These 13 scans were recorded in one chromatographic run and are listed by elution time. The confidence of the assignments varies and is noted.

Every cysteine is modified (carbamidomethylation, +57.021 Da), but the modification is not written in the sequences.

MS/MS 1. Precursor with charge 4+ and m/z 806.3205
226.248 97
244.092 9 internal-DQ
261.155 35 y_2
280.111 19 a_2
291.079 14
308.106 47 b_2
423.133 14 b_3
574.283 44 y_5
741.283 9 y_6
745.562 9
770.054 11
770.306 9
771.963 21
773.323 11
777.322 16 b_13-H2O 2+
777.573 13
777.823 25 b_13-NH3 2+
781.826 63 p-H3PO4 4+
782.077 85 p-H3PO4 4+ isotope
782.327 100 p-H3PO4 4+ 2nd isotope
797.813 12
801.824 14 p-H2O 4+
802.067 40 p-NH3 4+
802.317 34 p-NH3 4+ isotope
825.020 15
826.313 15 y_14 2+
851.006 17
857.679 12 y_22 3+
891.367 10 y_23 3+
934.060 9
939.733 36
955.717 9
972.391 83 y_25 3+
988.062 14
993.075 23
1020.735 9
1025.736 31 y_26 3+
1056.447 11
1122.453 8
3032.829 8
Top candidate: FCDQTPHQGEENKHGEEEEEAS(ph)PTDNK
How sure: strong

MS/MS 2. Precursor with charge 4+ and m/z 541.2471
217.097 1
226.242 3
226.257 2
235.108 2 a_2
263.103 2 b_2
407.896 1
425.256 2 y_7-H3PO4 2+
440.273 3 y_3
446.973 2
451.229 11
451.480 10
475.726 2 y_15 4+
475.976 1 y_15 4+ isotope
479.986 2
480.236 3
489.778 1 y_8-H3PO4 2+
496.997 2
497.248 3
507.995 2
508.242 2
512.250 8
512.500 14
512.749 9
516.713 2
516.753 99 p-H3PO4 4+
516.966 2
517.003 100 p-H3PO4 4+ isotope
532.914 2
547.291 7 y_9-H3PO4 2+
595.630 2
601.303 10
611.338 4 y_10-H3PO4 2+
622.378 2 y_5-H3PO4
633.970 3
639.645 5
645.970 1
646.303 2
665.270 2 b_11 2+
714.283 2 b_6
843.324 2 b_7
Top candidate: FDHENAEKDENLS(ph)LHRK
How sure: very strong

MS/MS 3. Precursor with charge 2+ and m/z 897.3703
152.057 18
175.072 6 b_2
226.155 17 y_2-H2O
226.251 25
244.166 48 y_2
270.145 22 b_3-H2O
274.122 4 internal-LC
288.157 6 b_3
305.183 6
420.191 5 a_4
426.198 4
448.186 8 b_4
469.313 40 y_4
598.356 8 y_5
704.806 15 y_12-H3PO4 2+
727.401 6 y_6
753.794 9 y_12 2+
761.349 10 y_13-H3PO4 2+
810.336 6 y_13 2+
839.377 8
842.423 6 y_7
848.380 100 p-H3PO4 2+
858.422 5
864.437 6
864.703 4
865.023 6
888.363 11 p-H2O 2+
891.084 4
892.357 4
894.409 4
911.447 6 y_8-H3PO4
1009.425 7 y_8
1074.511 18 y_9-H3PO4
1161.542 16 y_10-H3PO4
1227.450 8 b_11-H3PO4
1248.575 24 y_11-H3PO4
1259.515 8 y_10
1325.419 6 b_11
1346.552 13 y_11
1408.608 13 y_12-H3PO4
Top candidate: SSLCSSYS(ph)DEEPKPK
How sure: very strong

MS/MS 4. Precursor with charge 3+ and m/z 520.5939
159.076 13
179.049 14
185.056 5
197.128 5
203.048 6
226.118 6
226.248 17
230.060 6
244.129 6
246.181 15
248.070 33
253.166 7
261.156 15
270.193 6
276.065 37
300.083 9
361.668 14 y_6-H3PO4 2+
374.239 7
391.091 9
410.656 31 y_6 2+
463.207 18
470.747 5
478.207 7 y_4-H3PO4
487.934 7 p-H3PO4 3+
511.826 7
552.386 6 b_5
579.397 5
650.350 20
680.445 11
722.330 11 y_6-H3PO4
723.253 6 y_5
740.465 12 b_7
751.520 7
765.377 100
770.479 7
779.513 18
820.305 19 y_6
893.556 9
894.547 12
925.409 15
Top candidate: KKPVVTSPFM(ox)SS(ph)R
How sure: weak
Competing matches: KKPVVTSPFM(ox)S(ph)SR - weak
The doubt is over which residue is modified.
Further peaks fit a co-eluting peptide: IRPVLTVNK (2+), giving y_2 261.16, b_2 270.19, b_5 579.40, b_6 680.45, y_7 770.48, b_7 779.51, b_8 893.56

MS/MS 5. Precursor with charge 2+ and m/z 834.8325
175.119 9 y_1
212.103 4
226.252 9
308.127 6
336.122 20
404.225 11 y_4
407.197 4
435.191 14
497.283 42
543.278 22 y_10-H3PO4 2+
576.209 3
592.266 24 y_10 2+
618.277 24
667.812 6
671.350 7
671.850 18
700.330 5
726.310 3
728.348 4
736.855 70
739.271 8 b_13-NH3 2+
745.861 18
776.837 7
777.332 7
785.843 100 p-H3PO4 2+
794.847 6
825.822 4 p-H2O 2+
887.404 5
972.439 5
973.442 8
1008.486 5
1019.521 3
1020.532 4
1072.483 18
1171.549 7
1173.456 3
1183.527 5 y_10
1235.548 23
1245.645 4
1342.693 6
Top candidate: FGNS(ph)PPRFS(ph)DASAR
How sure: weak

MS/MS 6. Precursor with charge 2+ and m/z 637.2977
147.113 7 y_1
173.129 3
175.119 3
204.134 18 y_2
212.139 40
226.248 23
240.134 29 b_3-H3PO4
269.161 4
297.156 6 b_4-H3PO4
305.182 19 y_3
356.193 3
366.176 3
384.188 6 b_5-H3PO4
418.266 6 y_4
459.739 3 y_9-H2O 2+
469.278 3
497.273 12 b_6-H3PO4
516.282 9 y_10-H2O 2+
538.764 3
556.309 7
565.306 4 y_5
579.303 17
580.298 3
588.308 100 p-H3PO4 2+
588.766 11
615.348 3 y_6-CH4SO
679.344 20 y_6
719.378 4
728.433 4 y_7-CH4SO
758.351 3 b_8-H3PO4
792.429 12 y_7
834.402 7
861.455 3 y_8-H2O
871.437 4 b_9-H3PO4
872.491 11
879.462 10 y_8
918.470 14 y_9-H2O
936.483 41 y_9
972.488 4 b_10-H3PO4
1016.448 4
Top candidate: GS(ph)LGSLNM(ox)ITGK
How sure: weak
Competing matches: GSLGS(ph)LNM(ox)ITGK - weak
The doubt is over which residue is modified.

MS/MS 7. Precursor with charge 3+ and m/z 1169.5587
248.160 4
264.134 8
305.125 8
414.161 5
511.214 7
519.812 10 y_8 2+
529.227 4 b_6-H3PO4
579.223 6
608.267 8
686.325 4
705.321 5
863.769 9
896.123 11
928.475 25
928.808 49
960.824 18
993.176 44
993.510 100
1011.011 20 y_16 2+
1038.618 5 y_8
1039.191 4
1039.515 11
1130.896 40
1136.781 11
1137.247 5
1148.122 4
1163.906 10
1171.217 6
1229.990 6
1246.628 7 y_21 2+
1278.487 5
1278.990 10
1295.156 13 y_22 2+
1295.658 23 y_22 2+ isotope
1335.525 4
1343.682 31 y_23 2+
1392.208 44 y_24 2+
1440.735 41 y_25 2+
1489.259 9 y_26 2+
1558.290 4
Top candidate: STSSS(ph)PPPPPPSSSLPQQEQEQDQQQLPLRR
How sure: weak
Competing matches: S(ph)TSSSPPPPPPSSSLPQQEQEQDQQQLPLRR - very weak; STSS(ph)SPPPPPPSSSLPQQEQEQDQQQLPLRR - very weak; STS(ph)SSPPPPPPSSSLPQQEQEQDQQQLPLRR - very weak
The doubt is over which residue is modified.

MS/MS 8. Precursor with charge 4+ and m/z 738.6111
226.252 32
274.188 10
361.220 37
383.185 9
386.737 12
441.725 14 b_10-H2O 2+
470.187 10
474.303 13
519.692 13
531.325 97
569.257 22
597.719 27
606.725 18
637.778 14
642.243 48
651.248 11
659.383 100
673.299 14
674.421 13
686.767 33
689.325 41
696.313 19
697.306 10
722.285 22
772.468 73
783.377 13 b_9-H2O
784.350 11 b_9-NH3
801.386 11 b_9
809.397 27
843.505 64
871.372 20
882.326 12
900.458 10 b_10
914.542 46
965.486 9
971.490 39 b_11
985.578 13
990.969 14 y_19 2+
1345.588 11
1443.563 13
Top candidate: RVDAGGASSVAPPPPPPTNVES(ph)GGEEVAVK
How sure: weak
Competing matches: RVDAGGASSVAPPPPPPT(ph)NVESGGEEVAVK - very weak
The doubt is over which residue is modified.

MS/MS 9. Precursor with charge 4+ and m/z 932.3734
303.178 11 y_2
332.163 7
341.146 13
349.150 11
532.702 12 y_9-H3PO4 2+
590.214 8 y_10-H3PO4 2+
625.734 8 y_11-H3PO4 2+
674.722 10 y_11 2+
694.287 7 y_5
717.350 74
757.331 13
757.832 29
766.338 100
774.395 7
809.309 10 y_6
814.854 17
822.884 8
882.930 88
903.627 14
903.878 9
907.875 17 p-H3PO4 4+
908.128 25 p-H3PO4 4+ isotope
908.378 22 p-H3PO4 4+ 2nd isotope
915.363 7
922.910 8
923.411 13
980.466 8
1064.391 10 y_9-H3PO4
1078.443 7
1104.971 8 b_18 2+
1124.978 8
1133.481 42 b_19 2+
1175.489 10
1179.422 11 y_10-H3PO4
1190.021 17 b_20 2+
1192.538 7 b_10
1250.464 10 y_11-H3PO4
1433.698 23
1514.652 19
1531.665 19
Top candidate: KSVLEDDFEEEEEKEENEGIADGS(ph)EDEM(ox)DQR
How sure: strong

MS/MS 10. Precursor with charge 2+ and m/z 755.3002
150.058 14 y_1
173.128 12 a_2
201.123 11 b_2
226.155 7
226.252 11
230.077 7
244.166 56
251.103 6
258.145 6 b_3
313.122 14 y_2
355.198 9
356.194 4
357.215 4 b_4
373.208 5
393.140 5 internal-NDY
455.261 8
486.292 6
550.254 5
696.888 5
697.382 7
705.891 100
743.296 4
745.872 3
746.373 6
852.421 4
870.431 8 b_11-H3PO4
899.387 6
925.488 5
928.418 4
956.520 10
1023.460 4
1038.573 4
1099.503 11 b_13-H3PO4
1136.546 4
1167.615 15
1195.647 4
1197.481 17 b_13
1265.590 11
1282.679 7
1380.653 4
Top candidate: TVGVGSGS(ph)SGVNDYM
How sure: very weak
Competing matches: TVGVGSGSS(ph)GVNDYM - very weak; TVGVGS(ph)GSSGVNDYM - very weak
The doubt is over which residue is modified.

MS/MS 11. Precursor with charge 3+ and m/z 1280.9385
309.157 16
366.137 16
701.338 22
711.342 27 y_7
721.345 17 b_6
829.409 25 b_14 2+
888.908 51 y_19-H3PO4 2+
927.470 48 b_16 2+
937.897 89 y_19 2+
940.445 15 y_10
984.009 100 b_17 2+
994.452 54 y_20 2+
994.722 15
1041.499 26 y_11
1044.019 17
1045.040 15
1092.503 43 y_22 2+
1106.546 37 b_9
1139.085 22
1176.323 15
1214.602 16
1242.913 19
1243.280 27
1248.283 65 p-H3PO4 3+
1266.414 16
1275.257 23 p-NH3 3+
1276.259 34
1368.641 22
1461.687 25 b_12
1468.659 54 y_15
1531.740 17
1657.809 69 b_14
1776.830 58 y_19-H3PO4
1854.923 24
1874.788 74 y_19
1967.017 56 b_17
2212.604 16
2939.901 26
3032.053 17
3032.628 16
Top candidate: SKDNLYEQKPEEPVPVIPAAS(ph)PTNDTSAAGSSFASR
How sure: strong

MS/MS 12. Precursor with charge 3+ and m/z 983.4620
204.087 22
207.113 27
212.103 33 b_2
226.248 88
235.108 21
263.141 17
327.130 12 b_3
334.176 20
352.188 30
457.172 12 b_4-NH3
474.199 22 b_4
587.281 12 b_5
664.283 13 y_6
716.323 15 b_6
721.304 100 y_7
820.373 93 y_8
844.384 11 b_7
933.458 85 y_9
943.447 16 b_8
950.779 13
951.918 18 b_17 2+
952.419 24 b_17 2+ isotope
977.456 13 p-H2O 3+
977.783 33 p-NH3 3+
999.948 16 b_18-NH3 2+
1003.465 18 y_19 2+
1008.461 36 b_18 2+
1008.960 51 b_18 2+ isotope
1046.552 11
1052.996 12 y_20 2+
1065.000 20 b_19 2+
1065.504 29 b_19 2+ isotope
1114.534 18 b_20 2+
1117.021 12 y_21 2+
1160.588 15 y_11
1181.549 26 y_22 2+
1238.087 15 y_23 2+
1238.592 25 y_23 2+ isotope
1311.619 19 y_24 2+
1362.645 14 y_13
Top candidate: NPDFLEQVSSHFGQSDNIIVGCQSGGR
How sure: very strong

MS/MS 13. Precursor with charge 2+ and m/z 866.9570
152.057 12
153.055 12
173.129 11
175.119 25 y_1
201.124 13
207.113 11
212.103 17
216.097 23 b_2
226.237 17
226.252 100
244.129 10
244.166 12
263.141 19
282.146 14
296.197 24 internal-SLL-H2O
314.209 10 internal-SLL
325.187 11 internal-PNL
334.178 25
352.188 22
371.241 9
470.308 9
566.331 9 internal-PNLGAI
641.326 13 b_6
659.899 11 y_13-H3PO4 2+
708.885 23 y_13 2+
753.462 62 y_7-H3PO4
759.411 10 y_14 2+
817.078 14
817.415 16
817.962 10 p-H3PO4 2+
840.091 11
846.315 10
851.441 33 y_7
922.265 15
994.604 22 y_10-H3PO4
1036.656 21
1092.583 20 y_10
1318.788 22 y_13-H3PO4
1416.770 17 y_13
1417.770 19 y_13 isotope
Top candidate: NTTPNLGAIPSLLS(ph)VR
How sure: weak
Competing matches: NTTPNLGAIPS(ph)LLSVR - very weak
The doubt is over which residue is modified.

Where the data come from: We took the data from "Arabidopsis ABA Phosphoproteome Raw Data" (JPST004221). Derived from Arabidopsis thaliana. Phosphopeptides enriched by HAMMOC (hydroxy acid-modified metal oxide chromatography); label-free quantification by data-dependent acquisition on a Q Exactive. Sample conditions: strain: Col-0; genotype: wild type; material: root; treatment: abscisic acid (ABA); dose: 50 µM; time: 0 min; extract: phosphopeptide enrichment (HAMMOC). The proteins had been digested by trypsin. Instrument: Q Exactive (fragmentation by HCD).